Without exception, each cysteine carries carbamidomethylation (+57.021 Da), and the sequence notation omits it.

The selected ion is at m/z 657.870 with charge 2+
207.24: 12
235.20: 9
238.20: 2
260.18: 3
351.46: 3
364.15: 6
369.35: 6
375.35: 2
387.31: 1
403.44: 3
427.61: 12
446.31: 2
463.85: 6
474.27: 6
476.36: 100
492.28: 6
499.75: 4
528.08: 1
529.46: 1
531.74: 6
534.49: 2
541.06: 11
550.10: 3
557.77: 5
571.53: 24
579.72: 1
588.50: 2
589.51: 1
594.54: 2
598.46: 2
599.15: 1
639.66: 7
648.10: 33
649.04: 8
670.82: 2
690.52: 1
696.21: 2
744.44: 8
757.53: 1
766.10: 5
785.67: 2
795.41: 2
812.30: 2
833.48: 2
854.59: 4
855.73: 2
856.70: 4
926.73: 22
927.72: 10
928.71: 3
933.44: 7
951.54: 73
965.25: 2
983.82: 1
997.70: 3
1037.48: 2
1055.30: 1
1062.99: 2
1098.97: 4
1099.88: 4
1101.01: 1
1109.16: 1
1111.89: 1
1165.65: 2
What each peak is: 260.18 = y_2 +LK, 474.27 = y_4 +TL, 571.53 = y_5 +P, 854.59 = y_8 +PSV, 427.61 = y_8++, 951.54 = y_9 +P, 476.36 = y_9++, 235.20 = b_2 +AY, 364.15 = b_3 +Q[Deamidated], 744.44 = b_7, 207.24 = a_2, 541.06 = y_10++ or b_5-NH3, 855.73 = y_8 isotope
Call: AYQ[Deamidated]PPSVPTLLK (confident)
Mods: deamidation on Q3
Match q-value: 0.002
Protein's organism: Serendipita vermifera

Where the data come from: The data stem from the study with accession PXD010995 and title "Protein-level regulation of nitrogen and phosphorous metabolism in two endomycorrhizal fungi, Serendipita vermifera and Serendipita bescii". This one is from Serendipita vermifera MAFF 305830. Peptides were generated by digestion with trypsin. Fragments were measured at unit resolution, so match them within 0.5 m/z.